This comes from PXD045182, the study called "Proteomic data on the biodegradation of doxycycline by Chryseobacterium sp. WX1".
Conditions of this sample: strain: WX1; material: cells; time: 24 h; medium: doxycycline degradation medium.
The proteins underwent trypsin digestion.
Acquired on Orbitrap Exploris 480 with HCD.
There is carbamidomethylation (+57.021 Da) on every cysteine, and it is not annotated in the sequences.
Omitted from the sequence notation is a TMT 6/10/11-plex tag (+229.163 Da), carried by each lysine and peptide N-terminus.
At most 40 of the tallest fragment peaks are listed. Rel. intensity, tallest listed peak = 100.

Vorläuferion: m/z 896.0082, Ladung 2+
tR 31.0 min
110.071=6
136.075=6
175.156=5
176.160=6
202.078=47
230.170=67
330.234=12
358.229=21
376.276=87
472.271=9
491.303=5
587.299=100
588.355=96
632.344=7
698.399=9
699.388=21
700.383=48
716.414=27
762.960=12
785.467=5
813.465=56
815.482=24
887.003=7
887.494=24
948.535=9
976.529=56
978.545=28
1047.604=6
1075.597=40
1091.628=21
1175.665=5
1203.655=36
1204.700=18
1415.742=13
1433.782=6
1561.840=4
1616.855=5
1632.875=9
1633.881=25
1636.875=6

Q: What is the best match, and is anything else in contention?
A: QNDILYVQPDK [very high]

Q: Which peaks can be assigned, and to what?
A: 136.075 (immonium Y), 230.170 (intact tag), 330.234 (a(1)), 358.229 (b(1)), 376.276 (y(1)), 472.271 (b(2)), 491.303 (y(2)), 587.299 (b(3)), 588.355 (y(3)), 698.399 (y(4)-H2O), 699.388 (y(4)-NH3), 700.383 (b(4)), 716.414 (y(4)), 785.467 (a(5)), 813.465 (b(5)), 815.482 (y(5)), 887.003 (prec-H2O^2), 887.494 (prec-NH3^2), 948.535 (a(6)), 976.529 (b(6)), 978.545 (y(6)), 1047.604 (a(7)), 1075.597 (b(7)), 1091.628 (y(7)), 1175.665 (a(8)), 1203.655 (b(8)), 1415.742 (b(10)), 1433.782 (y(10))